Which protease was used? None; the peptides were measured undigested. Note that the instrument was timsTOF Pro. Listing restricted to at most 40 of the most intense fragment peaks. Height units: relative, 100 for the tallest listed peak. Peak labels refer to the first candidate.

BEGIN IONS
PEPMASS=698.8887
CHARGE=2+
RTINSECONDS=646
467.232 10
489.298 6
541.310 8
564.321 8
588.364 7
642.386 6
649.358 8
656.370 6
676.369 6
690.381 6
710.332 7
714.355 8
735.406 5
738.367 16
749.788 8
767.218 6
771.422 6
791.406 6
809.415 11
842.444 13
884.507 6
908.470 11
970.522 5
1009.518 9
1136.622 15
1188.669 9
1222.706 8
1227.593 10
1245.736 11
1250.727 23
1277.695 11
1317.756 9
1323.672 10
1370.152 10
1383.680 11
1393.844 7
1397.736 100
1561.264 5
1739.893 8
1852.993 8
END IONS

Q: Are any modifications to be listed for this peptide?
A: None.

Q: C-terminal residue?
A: Glutamine, symbol Q.

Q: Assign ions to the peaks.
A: y4 = 489.298, y5 = 588.364, y12++ = 649.358, b7 = 738.367, b8 = 809.415, b9 = 908.470, b10 = 1009.518, y6-NH3 = 642.386, y7-NH3 = 771.422, b8-H2O = 791.406, p-NH3++ = 690.381

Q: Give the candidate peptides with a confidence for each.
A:
1) VATSIHEAVTKIQ (prob. 99%)

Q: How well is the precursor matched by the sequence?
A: The expected m/z is 698.8934, making the error -6.7 ppm.